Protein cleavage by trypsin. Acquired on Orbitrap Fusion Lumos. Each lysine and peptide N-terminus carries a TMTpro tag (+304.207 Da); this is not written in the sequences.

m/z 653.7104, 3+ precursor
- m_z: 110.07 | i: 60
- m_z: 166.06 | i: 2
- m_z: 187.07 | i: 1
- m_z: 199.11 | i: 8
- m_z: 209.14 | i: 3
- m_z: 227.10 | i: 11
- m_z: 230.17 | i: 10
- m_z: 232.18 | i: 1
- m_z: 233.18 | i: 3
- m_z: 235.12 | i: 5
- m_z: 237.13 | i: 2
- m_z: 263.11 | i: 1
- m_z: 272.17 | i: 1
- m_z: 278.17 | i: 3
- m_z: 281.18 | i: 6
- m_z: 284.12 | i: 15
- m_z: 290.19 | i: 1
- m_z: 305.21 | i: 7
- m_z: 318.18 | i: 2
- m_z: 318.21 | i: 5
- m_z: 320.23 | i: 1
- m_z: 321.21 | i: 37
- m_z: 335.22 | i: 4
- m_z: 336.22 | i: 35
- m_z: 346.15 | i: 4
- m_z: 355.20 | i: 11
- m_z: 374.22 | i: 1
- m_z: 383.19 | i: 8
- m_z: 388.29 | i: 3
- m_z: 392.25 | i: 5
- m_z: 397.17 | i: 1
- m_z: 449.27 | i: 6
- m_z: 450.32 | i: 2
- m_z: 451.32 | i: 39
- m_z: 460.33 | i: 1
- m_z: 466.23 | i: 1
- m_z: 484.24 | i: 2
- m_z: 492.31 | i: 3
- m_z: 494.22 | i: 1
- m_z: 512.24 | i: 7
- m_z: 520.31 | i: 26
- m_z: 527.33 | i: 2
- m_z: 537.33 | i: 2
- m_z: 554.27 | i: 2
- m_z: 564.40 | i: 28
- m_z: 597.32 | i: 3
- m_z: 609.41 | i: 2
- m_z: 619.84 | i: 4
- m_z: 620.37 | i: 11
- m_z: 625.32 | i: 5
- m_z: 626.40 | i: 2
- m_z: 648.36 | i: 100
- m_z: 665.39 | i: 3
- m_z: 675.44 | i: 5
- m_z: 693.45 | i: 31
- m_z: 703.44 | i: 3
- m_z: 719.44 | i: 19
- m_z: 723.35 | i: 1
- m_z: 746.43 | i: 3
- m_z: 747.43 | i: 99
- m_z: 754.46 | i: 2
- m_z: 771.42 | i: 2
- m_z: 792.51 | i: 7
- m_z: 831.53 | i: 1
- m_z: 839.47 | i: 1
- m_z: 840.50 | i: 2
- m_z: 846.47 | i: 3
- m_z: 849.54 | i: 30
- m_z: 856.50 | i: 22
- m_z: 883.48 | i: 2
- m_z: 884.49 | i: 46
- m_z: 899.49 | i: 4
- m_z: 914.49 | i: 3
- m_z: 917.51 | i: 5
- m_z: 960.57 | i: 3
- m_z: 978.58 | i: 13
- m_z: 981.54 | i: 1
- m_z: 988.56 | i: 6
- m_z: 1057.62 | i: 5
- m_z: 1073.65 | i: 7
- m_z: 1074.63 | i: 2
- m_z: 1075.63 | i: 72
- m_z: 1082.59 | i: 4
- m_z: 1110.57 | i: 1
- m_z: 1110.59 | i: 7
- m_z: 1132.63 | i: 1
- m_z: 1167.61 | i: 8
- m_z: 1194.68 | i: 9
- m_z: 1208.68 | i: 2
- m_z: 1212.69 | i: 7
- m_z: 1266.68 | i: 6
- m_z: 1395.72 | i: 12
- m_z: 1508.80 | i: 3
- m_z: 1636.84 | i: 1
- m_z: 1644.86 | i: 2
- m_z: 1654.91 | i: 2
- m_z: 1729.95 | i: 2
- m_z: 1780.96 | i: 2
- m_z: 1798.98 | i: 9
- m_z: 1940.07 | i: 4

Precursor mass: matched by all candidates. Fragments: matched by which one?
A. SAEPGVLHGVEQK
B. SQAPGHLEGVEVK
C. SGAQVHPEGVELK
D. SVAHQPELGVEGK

Answer: C
Count of matched b and y ions: 3 for A, 4 for B, 20 for C and 4 for D.

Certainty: very high
Fragment ions: y1 = 451.32 | y2 = 564.40 | y3 = 693.45 | y4 = 792.51 | y5 = 849.54 | y6 = 978.58 | y7 = 1075.63 | y8 = 1212.69 | b1 = 392.25 | b2 = 449.27 | b3 = 520.31 | b4 = 648.36 | b5 = 747.43 | b6 = 884.49 | b7 = 981.54 | b8 = 1110.59 | b9 = 1167.61 | b10 = 1266.68 | b11 = 1395.72 | b12 = 1508.80 | y3-H2O = 675.44 | y5-H2O = 831.53 | y6-H2O = 960.57 | y7-H2O = 1057.62 | y8-H2O = 1194.68 | a3 = 492.31 | a4 = 620.37 | a5 = 719.44 | a6 = 856.50 | a8 = 1082.59 | internal EG = 187.07 | internal PE-CO = 199.11 | internal VH-CO = 209.14 | internal PE = 227.10 | internal HP = 235.12 | internal VH = 237.13 | internal PEG = 284.12 | internal PEGV = 383.19 | internal PEGVE = 512.24 | internal PEGVEL = 625.32 | H immonium = 110.07 | intact tag = 305.21